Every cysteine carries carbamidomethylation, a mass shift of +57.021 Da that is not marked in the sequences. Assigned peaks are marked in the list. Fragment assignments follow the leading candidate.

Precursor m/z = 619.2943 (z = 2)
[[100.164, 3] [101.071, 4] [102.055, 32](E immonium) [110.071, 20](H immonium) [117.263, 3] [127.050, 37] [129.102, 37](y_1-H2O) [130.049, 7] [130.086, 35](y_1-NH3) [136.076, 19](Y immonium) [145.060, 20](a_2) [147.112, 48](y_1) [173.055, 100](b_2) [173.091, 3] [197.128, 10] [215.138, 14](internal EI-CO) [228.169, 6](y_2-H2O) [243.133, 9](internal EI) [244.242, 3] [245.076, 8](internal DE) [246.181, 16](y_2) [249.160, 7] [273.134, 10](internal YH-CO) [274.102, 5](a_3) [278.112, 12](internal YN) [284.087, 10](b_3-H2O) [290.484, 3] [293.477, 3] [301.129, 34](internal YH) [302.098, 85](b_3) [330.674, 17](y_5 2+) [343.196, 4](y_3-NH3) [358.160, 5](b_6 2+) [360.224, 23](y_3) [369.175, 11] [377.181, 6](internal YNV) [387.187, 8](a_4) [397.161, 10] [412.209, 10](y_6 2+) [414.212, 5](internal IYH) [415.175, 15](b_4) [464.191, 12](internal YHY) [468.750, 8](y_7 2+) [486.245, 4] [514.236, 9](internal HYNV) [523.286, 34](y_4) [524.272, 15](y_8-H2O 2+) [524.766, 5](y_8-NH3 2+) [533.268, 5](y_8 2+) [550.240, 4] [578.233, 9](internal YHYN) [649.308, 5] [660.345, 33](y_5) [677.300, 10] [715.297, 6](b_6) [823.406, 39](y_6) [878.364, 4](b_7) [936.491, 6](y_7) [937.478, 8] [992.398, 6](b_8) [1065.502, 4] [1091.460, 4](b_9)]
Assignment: GDEIYHYNVK (confidence 99%)
Modified residues: none
Formula: C56H80N14O18
Calculated mass: 1236.5775 Da
Intensity explained: 86%
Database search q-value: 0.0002
From protein: Hemopexin (hpxa, A0A1S3PQV6)
Taxon: Salmo salar
Precursor neutral mass: 1236.574 Da
Order taken from the database: G1-D2

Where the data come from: Species: Salmo salar. Sample details: material: blood serum. Protein digestion was performed with trypsin. MS/MS on Q Exactive, fragmentation by HCD.